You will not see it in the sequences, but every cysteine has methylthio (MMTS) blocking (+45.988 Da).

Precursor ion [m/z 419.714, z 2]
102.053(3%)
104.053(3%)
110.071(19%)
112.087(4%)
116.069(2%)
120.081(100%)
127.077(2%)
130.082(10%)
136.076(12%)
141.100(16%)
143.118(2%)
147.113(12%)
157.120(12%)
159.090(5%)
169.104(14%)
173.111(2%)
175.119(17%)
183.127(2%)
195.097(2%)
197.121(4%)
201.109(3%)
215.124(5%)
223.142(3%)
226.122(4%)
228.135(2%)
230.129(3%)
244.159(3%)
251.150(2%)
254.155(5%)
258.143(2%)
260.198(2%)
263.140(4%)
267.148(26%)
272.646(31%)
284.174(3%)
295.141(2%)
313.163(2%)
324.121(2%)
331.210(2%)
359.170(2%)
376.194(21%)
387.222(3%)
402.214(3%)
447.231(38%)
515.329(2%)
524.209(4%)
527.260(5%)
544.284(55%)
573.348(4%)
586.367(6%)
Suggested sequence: FFPAGSGR (confidence 0.90)
Calculated monoisotopic mass: 837.4133 Da
Explained intensity: 61%
Bonds covered: 4 of 7
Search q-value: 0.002
Observed mass: 837.413 Da
Ions assigned: 175.12 (y1) | 376.19 (y4) | 447.23 (y5) | 544.28 (y6) | 272.65 (y6^2+) | 295.14 (b2) | 359.17 (y4-NH3) | 527.26 (y6-NH3) | 267.15 (a2) | 112.09 (Imm-R-NH3) | 120.08 (Imm-F)

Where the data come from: The biological source of the sample is Gallus gallus. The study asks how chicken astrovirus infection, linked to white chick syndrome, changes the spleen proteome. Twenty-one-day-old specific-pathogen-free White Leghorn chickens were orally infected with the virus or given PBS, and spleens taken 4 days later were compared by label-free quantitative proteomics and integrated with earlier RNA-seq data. Spleen homogenized in SDS buffer, FASP digestion with trypsin/LysC after TCEP reduction and MMTS alkylation; nanoAcquity UPLC RP-18 160 min gradient, Q Exactive, data-dependent top-12 MS/MS, label-free quantification. The protease here was trypsin. Instrument for these spectra: Q Exactive.